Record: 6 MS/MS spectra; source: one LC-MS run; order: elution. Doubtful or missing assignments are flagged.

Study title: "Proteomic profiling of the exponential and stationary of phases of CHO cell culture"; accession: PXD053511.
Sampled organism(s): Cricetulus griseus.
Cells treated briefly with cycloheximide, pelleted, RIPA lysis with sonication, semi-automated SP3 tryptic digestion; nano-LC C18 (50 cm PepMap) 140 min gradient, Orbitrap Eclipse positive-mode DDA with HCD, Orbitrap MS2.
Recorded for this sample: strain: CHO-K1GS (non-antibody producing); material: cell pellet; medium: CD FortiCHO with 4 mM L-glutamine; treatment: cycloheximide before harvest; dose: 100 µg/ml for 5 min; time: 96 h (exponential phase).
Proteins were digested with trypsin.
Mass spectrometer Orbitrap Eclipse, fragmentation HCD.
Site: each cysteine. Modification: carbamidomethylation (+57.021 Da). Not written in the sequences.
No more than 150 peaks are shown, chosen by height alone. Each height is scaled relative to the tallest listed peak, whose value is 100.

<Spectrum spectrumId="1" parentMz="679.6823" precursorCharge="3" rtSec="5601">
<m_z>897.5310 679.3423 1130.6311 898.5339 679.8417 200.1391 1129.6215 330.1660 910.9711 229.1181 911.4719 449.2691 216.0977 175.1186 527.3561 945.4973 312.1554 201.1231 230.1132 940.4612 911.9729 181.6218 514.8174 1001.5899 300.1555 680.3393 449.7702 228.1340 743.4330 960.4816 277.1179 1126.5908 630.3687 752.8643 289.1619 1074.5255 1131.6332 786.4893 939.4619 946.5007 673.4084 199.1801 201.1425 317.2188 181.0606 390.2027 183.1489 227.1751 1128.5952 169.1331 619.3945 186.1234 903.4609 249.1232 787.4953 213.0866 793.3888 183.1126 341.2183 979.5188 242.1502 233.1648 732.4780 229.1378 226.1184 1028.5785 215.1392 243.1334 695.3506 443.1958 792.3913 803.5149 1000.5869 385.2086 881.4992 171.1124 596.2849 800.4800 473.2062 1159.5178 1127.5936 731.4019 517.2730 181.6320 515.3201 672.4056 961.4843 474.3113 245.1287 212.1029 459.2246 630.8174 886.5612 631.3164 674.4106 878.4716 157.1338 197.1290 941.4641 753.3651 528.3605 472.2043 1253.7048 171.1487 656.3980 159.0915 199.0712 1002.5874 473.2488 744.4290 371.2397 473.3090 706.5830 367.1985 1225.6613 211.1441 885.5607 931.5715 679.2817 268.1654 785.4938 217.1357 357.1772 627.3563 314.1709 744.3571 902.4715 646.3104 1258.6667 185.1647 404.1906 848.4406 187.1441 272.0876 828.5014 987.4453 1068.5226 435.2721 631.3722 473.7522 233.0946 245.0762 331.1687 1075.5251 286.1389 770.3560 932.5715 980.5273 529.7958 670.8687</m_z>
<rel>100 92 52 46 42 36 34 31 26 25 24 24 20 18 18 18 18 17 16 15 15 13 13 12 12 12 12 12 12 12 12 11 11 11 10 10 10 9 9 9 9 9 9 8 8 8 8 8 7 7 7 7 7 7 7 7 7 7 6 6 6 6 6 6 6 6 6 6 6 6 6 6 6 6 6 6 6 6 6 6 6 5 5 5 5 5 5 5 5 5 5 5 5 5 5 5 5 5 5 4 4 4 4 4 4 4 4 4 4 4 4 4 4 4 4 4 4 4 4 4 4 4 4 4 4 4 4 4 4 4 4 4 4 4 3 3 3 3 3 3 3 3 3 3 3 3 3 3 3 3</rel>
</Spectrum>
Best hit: unidentified
Seems to contain ions of: SQPFVDHVFTFTILDNR [z=3] - y1 175.12, b2 216.10, y2 289.16, y3 404.19, y4 517.27, y6 731.40, y7 878.47, y8 979.52, y9 1126.59, y10 1225.66

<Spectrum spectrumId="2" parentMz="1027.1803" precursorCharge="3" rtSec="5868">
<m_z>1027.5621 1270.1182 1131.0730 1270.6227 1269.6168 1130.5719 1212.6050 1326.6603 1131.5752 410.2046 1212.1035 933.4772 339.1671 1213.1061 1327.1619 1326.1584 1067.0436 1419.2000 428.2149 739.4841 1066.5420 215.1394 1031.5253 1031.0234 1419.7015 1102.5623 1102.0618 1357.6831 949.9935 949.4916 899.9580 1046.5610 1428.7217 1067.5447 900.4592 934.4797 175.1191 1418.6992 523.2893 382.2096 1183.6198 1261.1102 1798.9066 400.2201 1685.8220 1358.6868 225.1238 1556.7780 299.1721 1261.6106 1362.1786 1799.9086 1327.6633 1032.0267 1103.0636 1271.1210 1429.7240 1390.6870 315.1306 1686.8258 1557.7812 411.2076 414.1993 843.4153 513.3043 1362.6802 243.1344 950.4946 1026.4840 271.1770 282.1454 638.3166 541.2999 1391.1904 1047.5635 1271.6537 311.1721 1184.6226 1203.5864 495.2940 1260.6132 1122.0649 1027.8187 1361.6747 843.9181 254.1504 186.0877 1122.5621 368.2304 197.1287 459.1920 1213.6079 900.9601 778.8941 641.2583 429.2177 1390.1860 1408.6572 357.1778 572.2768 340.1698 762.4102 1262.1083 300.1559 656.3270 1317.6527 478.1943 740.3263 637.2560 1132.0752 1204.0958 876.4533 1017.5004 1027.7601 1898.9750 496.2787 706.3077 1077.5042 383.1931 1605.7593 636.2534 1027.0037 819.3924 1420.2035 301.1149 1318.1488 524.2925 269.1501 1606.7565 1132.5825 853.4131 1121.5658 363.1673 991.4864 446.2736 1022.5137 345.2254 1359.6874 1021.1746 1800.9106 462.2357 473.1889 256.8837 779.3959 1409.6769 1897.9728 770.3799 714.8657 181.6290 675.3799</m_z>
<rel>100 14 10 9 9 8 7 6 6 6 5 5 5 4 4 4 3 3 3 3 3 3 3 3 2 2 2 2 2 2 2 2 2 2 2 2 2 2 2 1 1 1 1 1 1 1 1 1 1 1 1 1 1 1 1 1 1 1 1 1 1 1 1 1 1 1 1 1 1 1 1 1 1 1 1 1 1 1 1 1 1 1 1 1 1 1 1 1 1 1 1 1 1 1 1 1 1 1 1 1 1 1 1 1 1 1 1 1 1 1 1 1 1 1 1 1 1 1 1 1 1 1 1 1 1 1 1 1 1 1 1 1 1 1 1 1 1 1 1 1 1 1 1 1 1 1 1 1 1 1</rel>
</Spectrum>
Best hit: not identified
Seems to contain ions of: ELGGAIDYGAAYVLEQASSHIGNSTQTAVR [z=3] - y1 175.12, b2 243.13, b3 300.16, y3 345.23, b4 357.18, b5 428.21, y4 446.27, b6 541.30, b7 656.33, y6 675.38, y7 762.41, b8 819.39, y8 876.45, y9 933.48, y10 1046.56, y11 1183.62, y13 1357.68, y14 1428.72, y15 1556.78, y16 1685.82, y17 1798.91, y18 1897.97

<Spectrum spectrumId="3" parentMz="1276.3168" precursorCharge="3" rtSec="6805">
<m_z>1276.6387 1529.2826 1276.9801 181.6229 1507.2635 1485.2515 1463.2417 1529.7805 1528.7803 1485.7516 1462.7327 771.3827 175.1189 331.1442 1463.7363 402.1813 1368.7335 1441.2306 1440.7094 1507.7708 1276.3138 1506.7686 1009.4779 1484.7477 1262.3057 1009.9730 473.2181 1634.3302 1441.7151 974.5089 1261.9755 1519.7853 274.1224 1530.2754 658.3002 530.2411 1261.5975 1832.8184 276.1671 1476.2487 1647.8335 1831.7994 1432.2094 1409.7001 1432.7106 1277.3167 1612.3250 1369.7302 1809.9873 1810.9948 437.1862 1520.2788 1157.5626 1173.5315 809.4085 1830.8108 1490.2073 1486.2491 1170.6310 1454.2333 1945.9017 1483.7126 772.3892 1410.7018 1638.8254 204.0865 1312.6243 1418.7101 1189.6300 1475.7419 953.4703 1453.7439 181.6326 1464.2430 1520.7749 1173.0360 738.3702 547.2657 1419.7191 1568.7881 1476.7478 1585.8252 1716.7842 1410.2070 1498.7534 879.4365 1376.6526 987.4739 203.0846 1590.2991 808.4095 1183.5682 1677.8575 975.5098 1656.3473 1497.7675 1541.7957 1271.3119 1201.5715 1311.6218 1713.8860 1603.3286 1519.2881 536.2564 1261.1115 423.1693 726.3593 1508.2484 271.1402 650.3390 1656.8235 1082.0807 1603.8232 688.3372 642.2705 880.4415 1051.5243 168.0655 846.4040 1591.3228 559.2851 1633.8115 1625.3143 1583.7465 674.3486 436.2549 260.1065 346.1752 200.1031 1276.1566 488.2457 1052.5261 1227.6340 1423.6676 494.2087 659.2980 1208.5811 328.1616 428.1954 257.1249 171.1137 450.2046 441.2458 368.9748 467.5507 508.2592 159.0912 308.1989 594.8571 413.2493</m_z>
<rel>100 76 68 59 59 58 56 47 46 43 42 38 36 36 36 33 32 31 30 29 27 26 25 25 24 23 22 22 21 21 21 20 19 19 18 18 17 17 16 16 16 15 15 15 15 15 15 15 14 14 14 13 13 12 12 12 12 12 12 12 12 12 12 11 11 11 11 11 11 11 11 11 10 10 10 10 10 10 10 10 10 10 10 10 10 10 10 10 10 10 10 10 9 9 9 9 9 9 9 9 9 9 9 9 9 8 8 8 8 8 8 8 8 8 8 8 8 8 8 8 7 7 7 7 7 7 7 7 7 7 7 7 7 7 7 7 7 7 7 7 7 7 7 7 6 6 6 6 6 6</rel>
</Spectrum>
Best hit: unidentified
Seems to contain ions of: LCYVALDFEQEMATAASSSSLEK [z=2] - b2 274.12, b3 437.19, b4 536.26, y6 650.34, y8 808.41, y9 879.44, y11 1051.52, y17 1830.81

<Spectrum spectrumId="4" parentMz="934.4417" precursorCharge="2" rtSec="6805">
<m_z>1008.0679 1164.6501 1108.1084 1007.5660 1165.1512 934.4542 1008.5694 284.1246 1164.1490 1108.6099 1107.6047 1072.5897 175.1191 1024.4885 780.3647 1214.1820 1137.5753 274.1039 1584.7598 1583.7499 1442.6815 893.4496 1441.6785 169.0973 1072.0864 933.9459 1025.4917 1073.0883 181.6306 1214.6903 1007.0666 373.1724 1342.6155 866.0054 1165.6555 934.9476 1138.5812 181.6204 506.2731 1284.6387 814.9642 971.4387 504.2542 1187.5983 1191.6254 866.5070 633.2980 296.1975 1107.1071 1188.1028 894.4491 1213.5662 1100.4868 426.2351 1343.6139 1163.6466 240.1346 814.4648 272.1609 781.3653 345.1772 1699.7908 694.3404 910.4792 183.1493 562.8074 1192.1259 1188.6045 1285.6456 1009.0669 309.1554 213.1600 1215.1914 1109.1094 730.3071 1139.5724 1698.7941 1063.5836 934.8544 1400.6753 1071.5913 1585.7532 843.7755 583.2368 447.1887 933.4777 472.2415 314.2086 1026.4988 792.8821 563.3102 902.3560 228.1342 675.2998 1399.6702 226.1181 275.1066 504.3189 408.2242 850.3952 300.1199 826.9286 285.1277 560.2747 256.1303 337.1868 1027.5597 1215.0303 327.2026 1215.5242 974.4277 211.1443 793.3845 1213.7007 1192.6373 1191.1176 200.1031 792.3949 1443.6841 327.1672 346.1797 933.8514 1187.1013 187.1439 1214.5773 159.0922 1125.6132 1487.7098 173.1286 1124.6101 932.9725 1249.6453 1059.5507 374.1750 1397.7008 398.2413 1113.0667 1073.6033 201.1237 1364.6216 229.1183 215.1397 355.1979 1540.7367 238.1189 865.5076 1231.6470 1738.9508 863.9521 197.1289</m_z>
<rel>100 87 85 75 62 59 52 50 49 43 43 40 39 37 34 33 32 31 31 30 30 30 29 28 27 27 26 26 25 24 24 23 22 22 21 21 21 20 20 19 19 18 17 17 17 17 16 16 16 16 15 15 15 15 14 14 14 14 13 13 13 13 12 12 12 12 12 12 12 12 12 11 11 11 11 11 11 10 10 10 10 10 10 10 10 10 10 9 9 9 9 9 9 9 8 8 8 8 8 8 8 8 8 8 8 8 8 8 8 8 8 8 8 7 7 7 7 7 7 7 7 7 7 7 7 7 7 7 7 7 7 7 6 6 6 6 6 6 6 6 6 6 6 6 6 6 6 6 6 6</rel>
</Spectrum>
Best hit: none found

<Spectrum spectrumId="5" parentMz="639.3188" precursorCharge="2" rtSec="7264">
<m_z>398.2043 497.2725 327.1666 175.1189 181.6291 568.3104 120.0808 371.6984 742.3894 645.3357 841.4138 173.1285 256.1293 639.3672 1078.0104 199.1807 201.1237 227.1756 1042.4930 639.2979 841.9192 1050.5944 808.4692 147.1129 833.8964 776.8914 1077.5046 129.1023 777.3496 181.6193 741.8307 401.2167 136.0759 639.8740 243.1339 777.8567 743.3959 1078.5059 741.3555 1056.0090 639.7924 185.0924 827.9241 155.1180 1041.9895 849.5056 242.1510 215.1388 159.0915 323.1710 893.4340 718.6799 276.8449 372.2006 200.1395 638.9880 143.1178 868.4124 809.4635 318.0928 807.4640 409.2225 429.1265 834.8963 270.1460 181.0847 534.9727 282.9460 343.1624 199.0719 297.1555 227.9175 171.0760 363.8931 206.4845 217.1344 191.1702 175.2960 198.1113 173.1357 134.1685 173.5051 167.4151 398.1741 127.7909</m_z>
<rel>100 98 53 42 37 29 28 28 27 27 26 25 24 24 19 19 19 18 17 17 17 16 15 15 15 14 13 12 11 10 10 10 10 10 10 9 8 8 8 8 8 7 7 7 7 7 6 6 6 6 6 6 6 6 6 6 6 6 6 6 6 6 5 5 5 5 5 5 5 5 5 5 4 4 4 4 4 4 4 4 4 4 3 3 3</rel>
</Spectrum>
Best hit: unassigned

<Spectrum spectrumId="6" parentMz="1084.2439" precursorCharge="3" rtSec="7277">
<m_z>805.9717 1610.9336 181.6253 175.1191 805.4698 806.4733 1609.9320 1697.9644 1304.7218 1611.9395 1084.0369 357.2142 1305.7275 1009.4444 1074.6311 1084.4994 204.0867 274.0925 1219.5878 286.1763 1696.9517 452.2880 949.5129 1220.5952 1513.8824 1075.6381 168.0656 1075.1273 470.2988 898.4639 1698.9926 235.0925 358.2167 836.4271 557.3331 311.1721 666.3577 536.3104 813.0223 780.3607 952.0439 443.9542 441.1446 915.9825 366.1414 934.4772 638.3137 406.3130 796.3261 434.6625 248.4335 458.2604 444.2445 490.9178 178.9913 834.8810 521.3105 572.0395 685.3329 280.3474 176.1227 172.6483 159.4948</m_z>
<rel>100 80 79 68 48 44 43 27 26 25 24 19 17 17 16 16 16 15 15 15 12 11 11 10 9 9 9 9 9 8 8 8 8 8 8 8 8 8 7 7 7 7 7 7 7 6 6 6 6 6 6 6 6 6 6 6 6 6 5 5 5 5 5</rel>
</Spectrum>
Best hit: no reliable match